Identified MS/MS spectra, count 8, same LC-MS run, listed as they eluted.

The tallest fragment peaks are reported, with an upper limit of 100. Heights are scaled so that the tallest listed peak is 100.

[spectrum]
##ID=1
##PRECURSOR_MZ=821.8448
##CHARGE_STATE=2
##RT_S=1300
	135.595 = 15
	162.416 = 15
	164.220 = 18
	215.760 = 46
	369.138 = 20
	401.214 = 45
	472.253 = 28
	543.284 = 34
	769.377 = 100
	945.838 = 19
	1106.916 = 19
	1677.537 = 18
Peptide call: EEQDEQDPEAAPER - 90%
Calculated mass: 1641.6754 Da; Precursor mass error: -0.2 ppm; Bonds covered: 4 of 13; Precursor neutral mass: 1641.675 Da; Order taken from the database: E1-D7, P8-E9, P12-R14
Fragment assignments: [(369.138, "b3-H2O+"), (401.214, "y3+"), (472.253, "y4+"), (543.284, "y5+"), (769.377, "y7+")]

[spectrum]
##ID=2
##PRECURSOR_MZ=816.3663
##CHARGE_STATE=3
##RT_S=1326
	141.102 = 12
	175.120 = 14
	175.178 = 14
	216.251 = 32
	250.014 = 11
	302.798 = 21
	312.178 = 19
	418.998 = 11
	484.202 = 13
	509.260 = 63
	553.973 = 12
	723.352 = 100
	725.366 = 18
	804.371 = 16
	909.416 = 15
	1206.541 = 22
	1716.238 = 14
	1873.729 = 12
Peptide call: RQSHPM(+15.99)DGTGASPAEADPNAEHR - 90%
Calculated mass: 2446.0680 Da; Precursor mass error: +3.7 ppm; Bonds covered: 6 of 22; Precursor neutral mass: 2446.077 Da; Order taken from the database: R1-H4, P5-S12, P13-E15, A16-D17, P18-E21
Fragment assignments: [(175.120, "y1+"), (312.178, "y2+"), (484.202, "int PAEAD"), (509.260, "b4+"), (723.352, "y6+"), (804.371, "b7-CH4SO+"), (909.416, "y8+"), (1206.541, "y11+")]

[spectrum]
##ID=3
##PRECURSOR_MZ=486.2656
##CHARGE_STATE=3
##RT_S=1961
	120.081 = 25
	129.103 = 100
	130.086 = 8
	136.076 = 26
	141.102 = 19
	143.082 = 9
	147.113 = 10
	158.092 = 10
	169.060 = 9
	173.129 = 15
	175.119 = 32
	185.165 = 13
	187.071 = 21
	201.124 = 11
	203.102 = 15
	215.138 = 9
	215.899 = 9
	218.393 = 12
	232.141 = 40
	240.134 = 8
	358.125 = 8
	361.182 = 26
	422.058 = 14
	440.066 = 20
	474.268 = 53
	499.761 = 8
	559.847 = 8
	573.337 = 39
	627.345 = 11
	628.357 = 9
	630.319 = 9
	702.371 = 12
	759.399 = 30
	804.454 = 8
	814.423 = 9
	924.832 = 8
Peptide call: AAKEGLQGEVIEGR - 99%
Calculated mass: 1455.7682 Da; Precursor mass error: +4.7 ppm; Bonds covered: 8 of 13; Precursor neutral mass: 1455.775 Da; Order taken from the database: K3-Q7
Fragment assignments: [(143.082, "b2+"), (158.092, "y1-NH3+"), (175.119, "y1+"), (232.141, "y2+"), (361.182, "y3+"), (474.268, "y4+"), (573.337, "y5+"), (702.371, "y6+"), (759.399, "y7+")]

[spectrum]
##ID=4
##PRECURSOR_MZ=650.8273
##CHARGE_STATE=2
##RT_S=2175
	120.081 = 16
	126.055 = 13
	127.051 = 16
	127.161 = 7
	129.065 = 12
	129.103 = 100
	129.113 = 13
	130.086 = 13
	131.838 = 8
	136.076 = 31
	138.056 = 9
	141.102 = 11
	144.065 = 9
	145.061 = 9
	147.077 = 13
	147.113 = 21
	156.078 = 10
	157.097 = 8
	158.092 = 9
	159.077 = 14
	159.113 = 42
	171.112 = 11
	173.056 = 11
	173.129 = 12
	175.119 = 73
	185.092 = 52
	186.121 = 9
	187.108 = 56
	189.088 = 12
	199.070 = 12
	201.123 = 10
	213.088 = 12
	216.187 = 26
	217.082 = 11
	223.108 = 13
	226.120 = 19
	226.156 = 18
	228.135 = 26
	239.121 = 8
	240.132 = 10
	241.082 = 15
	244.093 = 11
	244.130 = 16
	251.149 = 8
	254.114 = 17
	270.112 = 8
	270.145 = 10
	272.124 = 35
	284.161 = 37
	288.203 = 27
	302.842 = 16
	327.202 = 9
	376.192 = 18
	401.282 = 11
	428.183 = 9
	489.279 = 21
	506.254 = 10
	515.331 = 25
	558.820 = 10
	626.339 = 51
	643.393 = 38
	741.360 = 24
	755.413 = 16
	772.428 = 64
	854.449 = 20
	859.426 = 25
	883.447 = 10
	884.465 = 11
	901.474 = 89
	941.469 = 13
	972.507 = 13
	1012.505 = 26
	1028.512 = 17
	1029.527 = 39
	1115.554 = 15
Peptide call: GDVQEEQNLIR - 99%
Calculated mass: 1299.6419 Da; Precursor mass error: -1.4 ppm; Bonds covered: 9 of 10; Precursor neutral mass: 1299.640 Da; Order taken from the database: G1-D2
Fragment assignments: [(129.113, "imm R"), (145.061, "a2+"), (158.092, "y1-NH3+"), (173.056, "b2+"), (175.119, "y1+"), (244.130, "a3+"), (254.114, "b3-H2O+"), (272.124, "b3+"), (288.203, "y2+"), (401.282, "y3+"), (515.331, "y4+"), (643.393, "y5+"), (755.413, "y6-NH3+"), (772.428, "y6+"), (901.474, "y7+"), (1012.505, "y8-NH3+"), (1029.527, "y8+")]

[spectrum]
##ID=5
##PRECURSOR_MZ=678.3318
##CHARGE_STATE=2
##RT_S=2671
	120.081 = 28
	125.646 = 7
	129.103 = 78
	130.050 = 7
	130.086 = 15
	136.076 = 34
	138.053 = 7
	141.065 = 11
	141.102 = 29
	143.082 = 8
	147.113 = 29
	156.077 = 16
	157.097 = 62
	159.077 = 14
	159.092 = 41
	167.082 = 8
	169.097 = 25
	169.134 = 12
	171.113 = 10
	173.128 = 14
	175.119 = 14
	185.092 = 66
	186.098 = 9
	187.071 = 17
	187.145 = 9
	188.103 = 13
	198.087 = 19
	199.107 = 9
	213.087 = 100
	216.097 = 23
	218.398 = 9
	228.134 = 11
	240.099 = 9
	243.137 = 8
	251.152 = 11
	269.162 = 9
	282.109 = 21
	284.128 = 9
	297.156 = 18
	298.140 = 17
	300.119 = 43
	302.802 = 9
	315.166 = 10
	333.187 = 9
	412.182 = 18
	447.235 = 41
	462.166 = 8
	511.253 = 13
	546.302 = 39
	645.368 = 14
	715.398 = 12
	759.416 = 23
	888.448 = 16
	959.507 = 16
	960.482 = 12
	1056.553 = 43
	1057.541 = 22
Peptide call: SPDPAENVVGGWK - 99%
Calculated mass: 1354.6517 Da; Precursor mass error: -2.0 ppm; Bonds covered: 10 of 12; Precursor neutral mass: 1354.649 Da; Order taken from the database: S1-P2
Fragment assignments: [(129.103, "y1-H2O+"), (130.086, "y1-NH3+"), (141.102, "int PA-CO"), (147.113, "y1+"), (157.097, "a2+"), (159.092, "imm W"), (167.082, "b2-H2O+"), (169.097, "int PA"), (185.092, "b2+"), (186.098, "b2+ 13C"), (213.087, "int PD"), (282.109, "b3-H2O+"), (298.140, "int PAE"), (300.119, "b3+"), (333.187, "y2+"), (412.182, "int PAEN"), (447.235, "y4+"), (511.253, "int PAENV"), (546.302, "y5+"), (645.368, "y6+"), (759.416, "y7+"), (888.448, "y8+"), (959.507, "y9+"), (1056.553, "y10+")]

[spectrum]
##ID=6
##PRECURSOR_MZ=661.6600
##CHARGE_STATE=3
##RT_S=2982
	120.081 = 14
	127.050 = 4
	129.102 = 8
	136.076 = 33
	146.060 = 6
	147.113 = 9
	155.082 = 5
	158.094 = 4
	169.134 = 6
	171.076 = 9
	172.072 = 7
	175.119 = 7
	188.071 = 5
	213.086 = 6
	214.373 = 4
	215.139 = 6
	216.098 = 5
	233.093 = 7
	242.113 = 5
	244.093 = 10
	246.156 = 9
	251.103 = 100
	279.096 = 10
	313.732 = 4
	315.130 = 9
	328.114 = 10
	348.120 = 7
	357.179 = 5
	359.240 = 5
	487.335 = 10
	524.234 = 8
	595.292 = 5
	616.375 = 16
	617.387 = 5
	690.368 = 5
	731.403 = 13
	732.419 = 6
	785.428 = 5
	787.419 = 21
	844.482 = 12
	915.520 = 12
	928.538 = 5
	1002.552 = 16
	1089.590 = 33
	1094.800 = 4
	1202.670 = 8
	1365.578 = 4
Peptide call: DYSTANELSSALDEKIAR - 99%
Calculated mass: 1981.9593 Da; Precursor mass error: -0.6 ppm; Bonds covered: 12 of 17; Precursor neutral mass: 1981.958 Da; Order taken from the database: D1-Y2, S3-E7
Fragment assignments: [(136.076, "imm Y"), (158.094, "y1-NH3+"), (175.119, "y1+"), (216.098, "int NE-CO"), (244.093, "int NE"), (246.156, "y2+"), (251.103, "a2+"), (279.096, "b2+"), (315.130, "int ANE"), (348.120, "b3-H2O+"), (359.240, "y3+"), (487.335, "y4+"), (616.375, "y5+"), (731.403, "y6+"), (844.482, "y7+"), (915.520, "y8+"), (1002.552, "y9+"), (1089.590, "y10+"), (1202.670, "y11+")]

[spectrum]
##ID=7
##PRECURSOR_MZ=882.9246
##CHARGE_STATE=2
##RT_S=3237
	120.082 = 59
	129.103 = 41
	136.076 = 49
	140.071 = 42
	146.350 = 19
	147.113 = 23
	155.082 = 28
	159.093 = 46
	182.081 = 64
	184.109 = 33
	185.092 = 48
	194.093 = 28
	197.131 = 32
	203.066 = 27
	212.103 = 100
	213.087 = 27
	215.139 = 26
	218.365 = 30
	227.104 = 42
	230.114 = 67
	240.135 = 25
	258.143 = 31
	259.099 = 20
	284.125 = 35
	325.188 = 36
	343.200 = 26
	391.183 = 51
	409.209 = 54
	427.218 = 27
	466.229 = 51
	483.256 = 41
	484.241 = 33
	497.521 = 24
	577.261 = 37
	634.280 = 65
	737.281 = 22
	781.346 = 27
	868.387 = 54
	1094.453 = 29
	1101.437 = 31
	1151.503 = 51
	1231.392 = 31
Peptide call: QTLTGIGPESFGWDEK - 99%
Calculated mass: 1763.8366 Da; Precursor mass error: -1.1 ppm; Bonds covered: 9 of 15; Precursor neutral mass: 1763.835 Da; Order taken from the database: Q1-T2, T4-I6, G7-E9, D14-E15
Fragment assignments: [(120.082, "imm F"), (129.103, "y1-H2O+"), (147.113, "y1+"), (155.082, "int GP"), (159.093, "imm W"), (197.131, "int TL-H2O"), (212.103, "b2-H2O+"), (213.087, "b2-NH3+"), (215.139, "int TL"), (227.104, "int PE"), (230.114, "b2+"), (258.143, "y2-H2O+"), (284.125, "int GPE"), (325.188, "b3-H2O+"), (343.200, "b3+"), (391.183, "y3+"), (427.218, "b4-NH3+"), (483.256, "b5-H2O+"), (484.241, "b5-NH3+"), (577.261, "y4+"), (634.280, "y5+"), (781.346, "y6+"), (868.387, "y7+"), (1151.503, "y10+")]

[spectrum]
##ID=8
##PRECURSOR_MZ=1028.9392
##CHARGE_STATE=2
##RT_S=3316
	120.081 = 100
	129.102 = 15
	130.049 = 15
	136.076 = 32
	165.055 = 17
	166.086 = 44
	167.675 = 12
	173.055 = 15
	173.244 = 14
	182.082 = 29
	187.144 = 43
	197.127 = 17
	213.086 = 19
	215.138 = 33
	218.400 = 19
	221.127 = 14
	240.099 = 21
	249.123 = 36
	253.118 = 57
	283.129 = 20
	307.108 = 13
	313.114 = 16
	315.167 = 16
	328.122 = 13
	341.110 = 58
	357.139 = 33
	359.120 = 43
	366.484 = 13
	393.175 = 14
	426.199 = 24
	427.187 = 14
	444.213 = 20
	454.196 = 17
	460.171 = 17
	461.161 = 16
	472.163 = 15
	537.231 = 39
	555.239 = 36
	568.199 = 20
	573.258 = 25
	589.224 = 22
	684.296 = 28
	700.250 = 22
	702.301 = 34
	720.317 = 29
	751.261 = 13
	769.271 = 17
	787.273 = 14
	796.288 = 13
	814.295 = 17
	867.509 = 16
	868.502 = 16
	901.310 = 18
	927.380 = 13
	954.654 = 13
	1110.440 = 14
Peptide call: EGGDITFIGGPSGDDGGNSASF - 90%
Calculated mass: 2055.8658 Da; Precursor mass error: -0.9 ppm; Bonds covered: 6 of 21; Precursor neutral mass: 2055.864 Da; Order taken from the database: E1-D4, I5-T6, I8-G10, P11-A20
Fragment assignments: [(120.081, "imm F"), (166.086, "y1+"), (253.118, "y2+"), (341.110, "b4-H2O+"), (357.139, "int PSGD"), (359.120, "b4+"), (393.175, "y4-H2O+"), (454.196, "b5-H2O+"), (555.239, "b6-H2O+"), (573.258, "b6+"), (702.301, "b7-H2O+"), (720.317, "b7+"), (1110.440, "y12+")]

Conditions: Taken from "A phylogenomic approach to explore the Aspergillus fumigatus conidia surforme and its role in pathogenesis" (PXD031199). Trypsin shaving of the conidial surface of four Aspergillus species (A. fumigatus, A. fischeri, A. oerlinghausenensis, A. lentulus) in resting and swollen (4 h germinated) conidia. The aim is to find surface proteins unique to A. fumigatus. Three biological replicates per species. Trypsin shaving of 1e9 conidia for 5 min at 37 C, filtered, acidified, dried; nanoLC (C18, 90 min gradient) on Q Exactive HF, Top15 DDA, positive mode. Conditions of this sample: material: conidial surface peptides (trypsin shaving); medium: potato dextrose agar. Digestion was done with trypsin. Source instrument: Q Exactive HF.